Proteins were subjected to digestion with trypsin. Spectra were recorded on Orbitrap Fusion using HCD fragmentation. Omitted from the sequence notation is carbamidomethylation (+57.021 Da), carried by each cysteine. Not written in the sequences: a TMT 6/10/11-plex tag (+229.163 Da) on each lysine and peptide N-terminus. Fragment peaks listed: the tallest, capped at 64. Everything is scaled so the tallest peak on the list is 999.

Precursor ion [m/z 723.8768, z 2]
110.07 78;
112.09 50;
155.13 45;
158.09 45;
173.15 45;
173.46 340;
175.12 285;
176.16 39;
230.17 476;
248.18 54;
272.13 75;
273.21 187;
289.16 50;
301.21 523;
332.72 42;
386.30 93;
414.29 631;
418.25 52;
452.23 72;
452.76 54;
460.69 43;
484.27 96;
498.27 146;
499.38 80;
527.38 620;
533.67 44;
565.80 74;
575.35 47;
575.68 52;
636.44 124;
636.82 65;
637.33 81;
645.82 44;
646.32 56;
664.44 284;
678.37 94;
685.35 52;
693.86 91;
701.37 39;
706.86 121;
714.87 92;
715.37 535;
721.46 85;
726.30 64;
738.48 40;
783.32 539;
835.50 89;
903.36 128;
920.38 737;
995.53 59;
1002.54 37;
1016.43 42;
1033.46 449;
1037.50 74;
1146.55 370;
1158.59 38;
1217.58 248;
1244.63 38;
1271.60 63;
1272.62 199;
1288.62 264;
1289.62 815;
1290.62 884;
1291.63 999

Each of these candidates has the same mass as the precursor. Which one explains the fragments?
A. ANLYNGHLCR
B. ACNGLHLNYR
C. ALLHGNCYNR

C, which is ALLHGNCYNR. Matching the b and y ions to the spectrum gives 5 for A, 8 for B and 20 for C.

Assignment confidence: very strong
Peak assignments:
y1 +R	175.12
y2 +N	289.16
y3 +Y	452.23
y5 +NC	726.30
y6 +G	783.32
y7 +H	920.38
y7++	460.69
y8 +L	1033.46
y9 +L	1146.55
b1 +A	301.21
b2 +L	414.29
b3 +L	527.38
b4 +H	664.44
b5 +G	721.46
b6 +N	835.50
b6++	418.25
b7 +C	995.53
b7++	498.27
b8 +Y	1158.59
b9++ +N	636.82
y1-NH3	158.09
y2-NH3	272.13
y7-NH3	903.36
y8-NH3	1016.43
a1	273.21
a2	386.30
a3	499.38
a4	636.44
parent-H2O++	714.87
parent-NH3++	715.37
imm. H	110.07
imm. R-NH3	112.09
tag ion	230.17
b9++ iso1	637.33